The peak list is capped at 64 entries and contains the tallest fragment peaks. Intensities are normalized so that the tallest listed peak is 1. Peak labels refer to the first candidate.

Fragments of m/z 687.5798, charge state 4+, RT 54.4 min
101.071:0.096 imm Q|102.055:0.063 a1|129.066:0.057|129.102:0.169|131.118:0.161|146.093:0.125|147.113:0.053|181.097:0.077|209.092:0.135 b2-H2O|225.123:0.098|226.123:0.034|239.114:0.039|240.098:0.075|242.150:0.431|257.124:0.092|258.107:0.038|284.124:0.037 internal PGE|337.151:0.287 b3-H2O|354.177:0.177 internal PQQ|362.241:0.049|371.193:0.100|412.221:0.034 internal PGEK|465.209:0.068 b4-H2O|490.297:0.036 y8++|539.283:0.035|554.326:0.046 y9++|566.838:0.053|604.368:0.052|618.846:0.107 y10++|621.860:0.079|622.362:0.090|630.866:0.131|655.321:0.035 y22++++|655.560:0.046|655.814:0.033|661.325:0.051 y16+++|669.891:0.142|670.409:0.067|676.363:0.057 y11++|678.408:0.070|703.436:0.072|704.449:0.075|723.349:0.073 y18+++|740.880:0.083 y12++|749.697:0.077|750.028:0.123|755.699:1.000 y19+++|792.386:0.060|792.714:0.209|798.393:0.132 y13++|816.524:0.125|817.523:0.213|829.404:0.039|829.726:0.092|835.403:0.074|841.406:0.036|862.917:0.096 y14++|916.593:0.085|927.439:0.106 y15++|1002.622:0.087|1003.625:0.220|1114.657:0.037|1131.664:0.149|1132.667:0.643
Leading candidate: EPQQPGEKEEDEDEQPRPIPFPR
Probability: 0.99
Modified residues: none
Elemental formula: C118H179N33O43
Precursor error: +2.4 ppm
Matched intensity: 36%
Backbone bonds with an ion: 12 of 22

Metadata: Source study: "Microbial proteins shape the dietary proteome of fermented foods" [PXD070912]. Metaproteomic survey of 17 fermented foods, each analysed in triplicate, to measure how much microbial protein contributes to the food proteome. This subset holds three tempeh runs. The enzyme used for digestion was trypsin. Precursors were fragmented using HCD; instrument: Orbitrap Exploris 480.